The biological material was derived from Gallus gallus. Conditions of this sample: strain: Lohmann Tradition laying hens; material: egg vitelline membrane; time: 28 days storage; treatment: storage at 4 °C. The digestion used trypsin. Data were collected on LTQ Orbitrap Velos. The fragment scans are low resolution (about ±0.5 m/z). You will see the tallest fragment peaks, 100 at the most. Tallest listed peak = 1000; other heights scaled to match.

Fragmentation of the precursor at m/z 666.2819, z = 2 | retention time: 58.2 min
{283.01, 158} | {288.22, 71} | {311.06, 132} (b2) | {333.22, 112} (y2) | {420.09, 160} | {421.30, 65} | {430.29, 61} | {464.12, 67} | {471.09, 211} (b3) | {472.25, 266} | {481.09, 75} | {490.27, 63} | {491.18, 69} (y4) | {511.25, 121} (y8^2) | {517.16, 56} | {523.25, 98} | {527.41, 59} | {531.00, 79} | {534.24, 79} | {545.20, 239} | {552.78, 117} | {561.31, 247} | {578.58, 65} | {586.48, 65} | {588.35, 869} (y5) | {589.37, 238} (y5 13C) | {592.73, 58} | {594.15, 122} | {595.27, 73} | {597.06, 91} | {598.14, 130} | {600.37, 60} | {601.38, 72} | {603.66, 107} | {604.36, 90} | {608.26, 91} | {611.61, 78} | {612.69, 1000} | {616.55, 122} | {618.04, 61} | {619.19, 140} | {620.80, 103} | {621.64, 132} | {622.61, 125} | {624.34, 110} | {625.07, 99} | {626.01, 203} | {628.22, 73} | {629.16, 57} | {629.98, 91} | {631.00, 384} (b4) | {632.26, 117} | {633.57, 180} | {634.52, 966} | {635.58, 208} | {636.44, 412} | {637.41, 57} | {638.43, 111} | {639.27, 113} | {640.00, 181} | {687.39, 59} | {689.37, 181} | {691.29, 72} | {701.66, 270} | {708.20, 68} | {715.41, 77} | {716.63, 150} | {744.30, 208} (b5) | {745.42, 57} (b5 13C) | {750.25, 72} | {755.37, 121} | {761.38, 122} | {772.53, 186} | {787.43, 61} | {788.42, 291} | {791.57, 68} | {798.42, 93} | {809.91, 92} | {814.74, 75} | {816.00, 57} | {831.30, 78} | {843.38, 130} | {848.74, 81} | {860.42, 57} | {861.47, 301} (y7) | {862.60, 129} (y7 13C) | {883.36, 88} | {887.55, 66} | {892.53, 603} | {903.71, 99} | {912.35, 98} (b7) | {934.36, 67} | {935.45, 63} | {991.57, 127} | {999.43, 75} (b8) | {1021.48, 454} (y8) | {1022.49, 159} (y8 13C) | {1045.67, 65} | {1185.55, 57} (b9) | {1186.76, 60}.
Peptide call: M[Oxidation]YC[Carbamidomethyl]C[Carbamidomethyl]LPASWK, 99%
Observed mass: 1330.549 Da